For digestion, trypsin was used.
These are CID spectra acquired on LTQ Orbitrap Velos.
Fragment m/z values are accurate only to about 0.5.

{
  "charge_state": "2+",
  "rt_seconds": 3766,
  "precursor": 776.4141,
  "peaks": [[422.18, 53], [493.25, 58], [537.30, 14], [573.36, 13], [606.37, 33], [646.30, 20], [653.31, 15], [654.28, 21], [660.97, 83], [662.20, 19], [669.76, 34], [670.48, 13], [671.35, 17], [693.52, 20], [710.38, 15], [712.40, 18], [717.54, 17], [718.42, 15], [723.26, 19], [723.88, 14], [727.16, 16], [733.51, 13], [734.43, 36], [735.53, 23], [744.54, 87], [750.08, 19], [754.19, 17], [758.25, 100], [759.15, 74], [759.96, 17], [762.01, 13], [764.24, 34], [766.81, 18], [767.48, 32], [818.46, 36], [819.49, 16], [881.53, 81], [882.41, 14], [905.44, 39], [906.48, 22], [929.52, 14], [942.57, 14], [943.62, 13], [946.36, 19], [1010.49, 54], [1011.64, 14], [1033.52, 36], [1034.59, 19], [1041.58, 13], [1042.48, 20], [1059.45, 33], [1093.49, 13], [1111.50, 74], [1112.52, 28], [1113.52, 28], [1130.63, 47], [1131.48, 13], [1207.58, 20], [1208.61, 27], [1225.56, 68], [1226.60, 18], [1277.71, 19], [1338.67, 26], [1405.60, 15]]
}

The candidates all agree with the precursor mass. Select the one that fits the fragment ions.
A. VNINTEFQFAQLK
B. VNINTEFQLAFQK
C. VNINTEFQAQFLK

Candidate B: VNINTEFQLAFQK.

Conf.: 0.99
Ion assignments: 422.18 is y3; 493.25 is y4; 606.37 is y5; 653.31 is b6-18; 654.28 is b6-17; 669.76 is y11^2+; 671.35 is b6; 734.43 is y6; 767.48 is parent-18^2+; 818.46 is b7; 819.49 is b7 M+1; 881.53 is y7; 882.41 is y7 M+1; 946.36 is b8; 1010.49 is y8; 1011.64 is y8 M+1; 1041.58 is b9-18; 1042.48 is b9-17; 1059.45 is b9; 1111.50 is y9; 1113.52 is b10-17; 1130.63 is b10; 1131.48 is b10 M+1; 1207.58 is y10-18; 1208.61 is y10-17; 1225.56 is y10; 1226.60 is y10 M+1; 1277.71 is b11; 1338.67 is y11; 1405.60 is b12